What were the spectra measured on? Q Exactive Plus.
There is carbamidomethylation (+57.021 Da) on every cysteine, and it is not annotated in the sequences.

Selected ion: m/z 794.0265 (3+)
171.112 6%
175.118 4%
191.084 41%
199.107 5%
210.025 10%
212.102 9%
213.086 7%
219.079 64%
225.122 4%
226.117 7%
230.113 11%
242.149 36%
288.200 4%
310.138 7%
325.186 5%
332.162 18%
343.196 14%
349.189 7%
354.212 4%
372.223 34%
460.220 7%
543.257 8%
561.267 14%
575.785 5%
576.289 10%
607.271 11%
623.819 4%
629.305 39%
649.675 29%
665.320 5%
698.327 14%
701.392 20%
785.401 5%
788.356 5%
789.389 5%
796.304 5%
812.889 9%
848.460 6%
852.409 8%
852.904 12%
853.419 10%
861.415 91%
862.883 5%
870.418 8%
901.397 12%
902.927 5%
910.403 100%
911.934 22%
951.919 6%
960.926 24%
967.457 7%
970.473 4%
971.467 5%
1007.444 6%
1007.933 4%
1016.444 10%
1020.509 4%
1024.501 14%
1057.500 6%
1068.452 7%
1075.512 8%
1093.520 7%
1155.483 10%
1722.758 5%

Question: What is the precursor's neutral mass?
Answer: 2379.058 Da. Working: subtract the proton mass 1.00728 from the m/z, then multiply by 3.

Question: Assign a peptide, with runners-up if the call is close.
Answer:
- SMLQTPPDQNLSGSKS[Phospho]PCPQK (98%)

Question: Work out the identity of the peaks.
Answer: {"int TP-CO": 171.112, "a2": 191.084, "int TP": 199.107, "int QT-H2O": 212.102, "int PD": 213.086, "b2": 219.079, "int PQ": 226.117, "int QT": 230.113, "int LQ": 242.149, "int PPD": 310.138, "int LQT-H2O": 325.186, "b3": 332.162, "int LQT": 343.196, "y3-H2O": 354.212, "y3": 372.223, "b4": 460.220, "b5-H2O": 543.257, "b5": 561.267, "y5": 629.305, "int PPDQNL": 665.320, "y6-H3PO4": 698.327, "prec-NH3^3+": 788.356, "y6": 796.304, "y15-H3PO4^2+": 812.889, "y16-H3PO4^2+": 861.415, "y16-H2O^2+": 901.397, "y16^2+": 910.403, "y17-H3PO4^2+": 911.934, "y17-H2O^2+": 951.919, "y17^2+": 960.926, "y9-H3PO4": 970.473, "y18-NH3^2+": 1016.444, "y10-H3PO4": 1057.500, "y9": 1068.452, "y10": 1155.483, "y15": 1722.758}

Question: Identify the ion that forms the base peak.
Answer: Peak at m/z 910.403, assigned y16^2+: the last 16 residues (PPDQNLSGSKSPCPQK), charge 2+.